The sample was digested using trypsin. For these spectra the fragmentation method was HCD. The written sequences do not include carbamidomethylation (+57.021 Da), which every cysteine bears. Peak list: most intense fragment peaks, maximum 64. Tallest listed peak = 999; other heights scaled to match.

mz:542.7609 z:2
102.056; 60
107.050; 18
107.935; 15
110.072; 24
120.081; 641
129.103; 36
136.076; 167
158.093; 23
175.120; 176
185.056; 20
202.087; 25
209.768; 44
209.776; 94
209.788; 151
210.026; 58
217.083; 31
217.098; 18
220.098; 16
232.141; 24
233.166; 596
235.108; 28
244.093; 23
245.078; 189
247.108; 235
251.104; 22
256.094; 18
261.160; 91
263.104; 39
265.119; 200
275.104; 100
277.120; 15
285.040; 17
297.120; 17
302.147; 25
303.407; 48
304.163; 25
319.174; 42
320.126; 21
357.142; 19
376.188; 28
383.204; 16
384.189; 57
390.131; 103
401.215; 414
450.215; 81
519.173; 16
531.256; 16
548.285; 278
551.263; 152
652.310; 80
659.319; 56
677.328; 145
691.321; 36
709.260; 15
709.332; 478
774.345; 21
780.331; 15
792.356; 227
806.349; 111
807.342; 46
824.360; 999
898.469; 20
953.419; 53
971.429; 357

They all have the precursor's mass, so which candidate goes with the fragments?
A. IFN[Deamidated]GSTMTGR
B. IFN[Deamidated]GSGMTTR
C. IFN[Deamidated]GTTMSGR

C, namely IFN[Deamidated]GTTMSGR. b and y ions matched in the spectrum: 8 for A, 7 for B and 11 for C.

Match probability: 0.99
Fragment annotation:
120.08	imm(F)
158.09	y1-NH3
175.12	y1
232.14	y2
233.17	a2
235.11	FN[Deamidated]-CO internal
261.16	b2
263.10	FN[Deamidated] internal
302.15	y3-NH3
319.17	y3
320.13	FN[Deamidated]G internal
376.19	b3
450.22	y4
551.26	y5
652.31	y6
691.32	y7-H2O
709.33	y7
806.35	y8-H2O
824.36	y8
953.42	y9-H2O
971.43	y9